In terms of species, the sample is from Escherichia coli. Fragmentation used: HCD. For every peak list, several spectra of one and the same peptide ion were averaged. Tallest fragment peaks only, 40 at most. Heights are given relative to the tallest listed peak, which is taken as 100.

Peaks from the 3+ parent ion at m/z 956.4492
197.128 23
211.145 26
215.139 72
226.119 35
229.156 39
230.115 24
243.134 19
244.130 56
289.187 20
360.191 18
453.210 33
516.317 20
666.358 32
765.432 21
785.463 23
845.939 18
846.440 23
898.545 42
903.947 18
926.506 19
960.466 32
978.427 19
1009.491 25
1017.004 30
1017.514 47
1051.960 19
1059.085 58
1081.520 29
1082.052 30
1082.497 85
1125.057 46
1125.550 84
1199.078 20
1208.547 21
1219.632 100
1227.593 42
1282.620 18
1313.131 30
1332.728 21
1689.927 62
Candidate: EIGN(deam)GFSELN(deam)DAEDQAQRFLDQVAAK
Posterior probability: 80%
Peaks accounted for:
197.128 23 ?
211.145 26 ?
215.139 72 a2+
226.119 35 ?
229.156 39 ?
230.115 24 ?
243.134 19 b2+
244.130 56 ?
289.187 20 y3+
360.191 18 ?
453.210 33 ?
516.317 20 y5+
666.358 32 ?
765.432 21 ?
785.463 23 ?
845.939 18 ?
846.440 23 ?
898.545 42 ?
903.947 18 ?
926.506 19 ?
960.466 32 y17++
978.427 19 ?
1009.491 25 ?
1017.004 30 y18++
1017.514 47 y18++ 13C
1051.960 19 ?
1059.085 58 ?
1081.520 29 y19++
1082.052 30 ?
1082.497 85 ?
1125.057 46 y20++
1125.550 84 y20++ 13C
1199.078 20 ?
1208.547 21 ?
1219.632 100 ?
1227.593 42 ?
1282.620 18 ?
1313.131 30 y24++
1332.728 21 ?
1689.927 62 ?